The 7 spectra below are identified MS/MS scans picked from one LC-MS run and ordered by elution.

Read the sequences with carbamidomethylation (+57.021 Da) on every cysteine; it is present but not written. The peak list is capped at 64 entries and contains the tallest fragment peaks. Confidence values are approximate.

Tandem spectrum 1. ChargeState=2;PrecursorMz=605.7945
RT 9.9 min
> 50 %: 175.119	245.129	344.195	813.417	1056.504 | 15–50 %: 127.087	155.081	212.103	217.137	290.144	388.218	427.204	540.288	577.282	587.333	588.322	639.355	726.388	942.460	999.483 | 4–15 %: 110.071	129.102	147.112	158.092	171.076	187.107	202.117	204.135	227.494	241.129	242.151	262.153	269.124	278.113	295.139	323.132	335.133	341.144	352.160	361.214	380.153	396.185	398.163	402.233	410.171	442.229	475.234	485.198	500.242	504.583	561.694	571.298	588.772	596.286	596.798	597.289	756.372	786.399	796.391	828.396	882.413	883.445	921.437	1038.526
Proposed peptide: GPGGESSVIHDR (99%)
Molecular formula: C49H79N17O19
Species: Bos taurus
Residues the ladder does not order: none
Fragment assignments: 175.119: y1; 290.144: y2; 427.204: y3; 540.288: y4; 639.355: y5; 726.388: y6; 813.417: y7; 942.460: y8; 999.483: y9; 500.242: y9++; 1056.504: y10; 577.282: y11++; 155.081: b2; 212.103: b3; 269.124: b4; 398.163: b5; 485.198: b6; 921.437: b10; 158.092: y1-NH3; 796.391: y7-NH3; 380.153: b5-H2O; 127.087: a2; 241.129: a4; 187.107: int(SV); 341.144: int(PGGE); 110.071: imm H

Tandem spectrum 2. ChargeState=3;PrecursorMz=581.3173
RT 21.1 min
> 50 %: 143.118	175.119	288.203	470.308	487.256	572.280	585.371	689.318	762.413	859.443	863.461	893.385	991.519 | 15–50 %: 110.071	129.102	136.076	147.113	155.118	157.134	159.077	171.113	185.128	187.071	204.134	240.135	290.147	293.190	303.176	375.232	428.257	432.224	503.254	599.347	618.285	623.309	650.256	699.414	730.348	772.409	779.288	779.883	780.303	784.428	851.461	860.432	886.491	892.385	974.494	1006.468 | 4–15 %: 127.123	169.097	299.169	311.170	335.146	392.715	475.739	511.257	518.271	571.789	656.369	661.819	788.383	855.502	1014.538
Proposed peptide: RKELEQVCNPIISR (99%)
Molecular formula: C73H128N24O23S
Residues the ladder does not order: R1-E5, P10-I11, I12-S13
Fragment assignments: 175.119: y1; 375.232: y3; 585.371: y5; 293.190: y5++; 699.414: y6; 859.443: y7; 656.369: b5; 784.428: b6; 392.715: b6++; 470.308: y4-H2O

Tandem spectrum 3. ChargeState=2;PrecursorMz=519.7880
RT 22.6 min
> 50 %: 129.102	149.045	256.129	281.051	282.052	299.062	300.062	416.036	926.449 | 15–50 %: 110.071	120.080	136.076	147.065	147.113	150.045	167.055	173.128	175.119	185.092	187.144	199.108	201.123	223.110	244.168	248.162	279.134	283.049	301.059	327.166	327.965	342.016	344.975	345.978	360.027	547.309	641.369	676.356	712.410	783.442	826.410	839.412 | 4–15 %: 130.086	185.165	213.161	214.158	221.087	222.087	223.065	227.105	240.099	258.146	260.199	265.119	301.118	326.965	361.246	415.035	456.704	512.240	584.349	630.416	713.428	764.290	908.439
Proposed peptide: (+42.01)-AAAAAGPVAAAR (90%)
Molecular formula: C44H75N15O14
Species: Bos taurus
Residues the ladder does not order: A1-A2, P7-A11
Fragment assignments: 175.119: y1; 584.349: y6; 641.369: y7; 712.410: y8; 783.442: y9; 185.092: b2; 256.129: b3; 327.166: b4
Probably mixed in: LSYEGELTK [z=2] - 147.113: y1; 201.123: b2; 248.162: y2; 361.246: y3; 547.309: y5; 839.412: y7; 926.449: y8

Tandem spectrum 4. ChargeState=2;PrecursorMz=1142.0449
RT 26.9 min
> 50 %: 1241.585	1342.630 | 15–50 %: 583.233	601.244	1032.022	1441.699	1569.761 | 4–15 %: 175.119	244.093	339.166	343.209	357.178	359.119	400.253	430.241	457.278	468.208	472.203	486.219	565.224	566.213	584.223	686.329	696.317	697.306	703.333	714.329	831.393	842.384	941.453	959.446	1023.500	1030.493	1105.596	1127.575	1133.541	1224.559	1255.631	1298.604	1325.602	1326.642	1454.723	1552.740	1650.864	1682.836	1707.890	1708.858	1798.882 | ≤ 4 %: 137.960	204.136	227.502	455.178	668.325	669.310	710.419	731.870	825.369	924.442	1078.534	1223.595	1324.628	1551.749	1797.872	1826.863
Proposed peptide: ELNEDIQVTPNAQQGSESPAR (99%)
Molecular formula: C93H151N29O38
Species: Bos taurus
Residues the ladder does not order: E1-N3, P10-N11, G15-E17, P19-A20
Fragment assignments: 175.119: y1; 343.209: y3; 430.241: y4; 703.333: y7; 831.393: y8; 959.446: y9; 1030.493: y10; 1241.585: y12; 1342.630: y13; 1441.699: y14; 1569.761: y15; 1682.836: y16; 1797.872: y17; 357.178: b3; 486.219: b4; 601.244: b5; 714.329: b6; 842.384: b7; 941.453: b8; 1324.628: b12; 1224.559: y12-NH3; 1325.602: y13-NH3; 1551.749: y15-H2O; 1552.740: y15-NH3; 339.166: b3-H2O; 468.208: b4-H2O; 583.233: b5-H2O; 584.223: b5-NH3; 696.317: b6-H2O; 697.306: b6-NH3; 825.369: b7-NH3; 1133.541: precursor-NH3++; 244.093: int(NE); 359.119: int(NED); 472.203: int(LNED); 1798.882: y17 isotope

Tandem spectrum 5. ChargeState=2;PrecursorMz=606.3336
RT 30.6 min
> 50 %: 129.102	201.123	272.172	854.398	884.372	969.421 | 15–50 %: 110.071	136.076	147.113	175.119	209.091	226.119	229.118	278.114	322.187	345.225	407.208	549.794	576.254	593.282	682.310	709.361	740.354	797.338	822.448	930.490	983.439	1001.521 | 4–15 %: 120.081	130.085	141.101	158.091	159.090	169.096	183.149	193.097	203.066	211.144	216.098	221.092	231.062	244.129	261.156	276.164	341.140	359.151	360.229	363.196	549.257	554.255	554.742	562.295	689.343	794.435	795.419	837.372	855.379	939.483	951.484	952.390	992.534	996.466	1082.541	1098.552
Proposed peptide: LPAGALLGEENK (90%)
Molecular formula: C53H90N14O18
Species: Bos taurus
Residues the ladder does not order: G4-L6, G8-E10
Fragment assignments: 147.113: y1; 261.156: y2; 576.254: y5; 689.343: y6; 930.490: y9; 1001.521: y10; 549.794: y11++; 211.144: b2; 129.102: y1-H2O; 130.085: y1-NH3; 244.129: y2-NH3; 183.149: a2
Probably mixed in: DKDNFWMTR [z=2] - 175.119: y1; 276.164: y2; 407.208: y3; 593.282: y4; 740.354: y5; 854.398: y6; 969.421: y7

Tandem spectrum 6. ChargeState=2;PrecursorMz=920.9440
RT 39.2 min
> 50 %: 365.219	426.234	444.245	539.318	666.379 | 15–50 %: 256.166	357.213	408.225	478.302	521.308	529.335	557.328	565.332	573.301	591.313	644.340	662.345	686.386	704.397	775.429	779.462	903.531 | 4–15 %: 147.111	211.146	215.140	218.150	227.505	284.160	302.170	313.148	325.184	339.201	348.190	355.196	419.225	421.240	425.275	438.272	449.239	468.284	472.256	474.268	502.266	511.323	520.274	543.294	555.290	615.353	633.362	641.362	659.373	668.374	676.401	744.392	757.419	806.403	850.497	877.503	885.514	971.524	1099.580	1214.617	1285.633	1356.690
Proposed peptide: YSYAAADGAGAVENLAAAR (90%)
Molecular formula: C79H121N23O28
Species: Bos taurus
Residues the ladder does not order: Y1-A4, G8-A9, G10-V12, N14-R19
Fragment assignments: 615.353: y6; 744.392: y7; 971.524: y10; 1099.580: y12; 1214.617: y13; 1285.633: y14; 1356.690: y15; 449.239: y9-NH3++

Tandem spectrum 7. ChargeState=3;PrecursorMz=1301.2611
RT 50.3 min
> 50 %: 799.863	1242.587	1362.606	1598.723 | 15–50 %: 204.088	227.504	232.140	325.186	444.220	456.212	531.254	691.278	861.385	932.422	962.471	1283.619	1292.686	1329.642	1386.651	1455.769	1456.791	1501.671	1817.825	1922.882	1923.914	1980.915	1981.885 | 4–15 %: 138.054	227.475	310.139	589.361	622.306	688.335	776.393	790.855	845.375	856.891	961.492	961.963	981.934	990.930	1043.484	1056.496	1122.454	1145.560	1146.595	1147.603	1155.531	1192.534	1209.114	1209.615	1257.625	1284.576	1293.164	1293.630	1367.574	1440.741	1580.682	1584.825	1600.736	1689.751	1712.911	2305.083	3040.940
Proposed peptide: GLAPLHWADDDGNPTEQYPLNPNGSPGGVAGICSPDGR (90%)
Molecular formula: C167H249N49O58S
Species: Bos taurus
Residues the ladder does not order: L2-D9, D10-N13, P14-E16, P19-N21, P22-N23, P26-V29, G31-I32, P35-D36, G37-R38
Fragment assignments: 232.140: y2; 444.220: y4; 531.254: y5; 691.278: y6; 861.385: y8; 932.422: y9; 1242.587: y13; 1329.642: y14; 1386.651: y15; 1922.882: y37++; 961.492: b9; 1362.606: b13; 1689.751: b16; 845.375: b16++; 1817.825: b17; 990.930: b18++; 2305.083: b21; 1580.682: y17-NH3; 790.855: y17-NH3++; 981.934: b18-H2O++; 1192.534: b22-H2O++; 325.186: int(PLN); 456.212: int(PTEQ)

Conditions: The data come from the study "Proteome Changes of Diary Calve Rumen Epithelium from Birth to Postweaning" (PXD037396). The sample material stems from Bos taurus. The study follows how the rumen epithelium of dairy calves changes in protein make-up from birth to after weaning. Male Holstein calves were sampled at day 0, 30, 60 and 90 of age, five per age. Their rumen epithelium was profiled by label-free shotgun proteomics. Sample conditions: strain: Holstein; material: rumen epithelium. The sample was digested using trypsin. Measured on Q Exactive HF (HCD).